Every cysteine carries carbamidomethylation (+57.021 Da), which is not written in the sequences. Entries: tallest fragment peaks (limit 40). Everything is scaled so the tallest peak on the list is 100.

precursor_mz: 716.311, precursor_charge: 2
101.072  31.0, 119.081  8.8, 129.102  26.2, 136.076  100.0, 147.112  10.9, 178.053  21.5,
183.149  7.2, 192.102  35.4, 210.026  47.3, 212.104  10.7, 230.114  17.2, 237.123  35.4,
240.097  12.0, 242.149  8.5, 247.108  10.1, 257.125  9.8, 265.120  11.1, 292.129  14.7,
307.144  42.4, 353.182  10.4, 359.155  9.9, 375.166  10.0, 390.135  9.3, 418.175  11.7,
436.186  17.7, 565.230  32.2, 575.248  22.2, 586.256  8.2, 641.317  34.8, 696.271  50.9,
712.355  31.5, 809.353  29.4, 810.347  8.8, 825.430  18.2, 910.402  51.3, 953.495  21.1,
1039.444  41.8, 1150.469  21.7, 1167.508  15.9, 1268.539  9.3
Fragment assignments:
101.072  Q immonium
129.102  y1-H2O
136.076  Y immonium
147.112  y1
212.104  int. TQ-H2O
230.114  int. TQ
237.123  a2
247.108  b2-H2O
265.120  b2
307.144  y2
359.155  int. TQE
375.166  b3-H2O
390.135  int. MEE
418.175  y3-H2O
436.186  y3
565.230  y4
575.248  y9-H2O++
696.271  y5
809.353  y6
910.402  y7
1039.444  y8
1150.469  y9-NH3
1167.508  y9
1268.539  y10
Peptide: YTQETLMEECK
Probability: 99%
Runners-up: none
Formula: C59H94N14O23S2 | Cleavages seen: 10 of 10 | Measured neutral mass: 1430.607 Da | Order not shown by the fragments: none

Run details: The peptides come from proteins digested with trypsin. The instrument was Q Exactive, and the fragmentation method was HCD.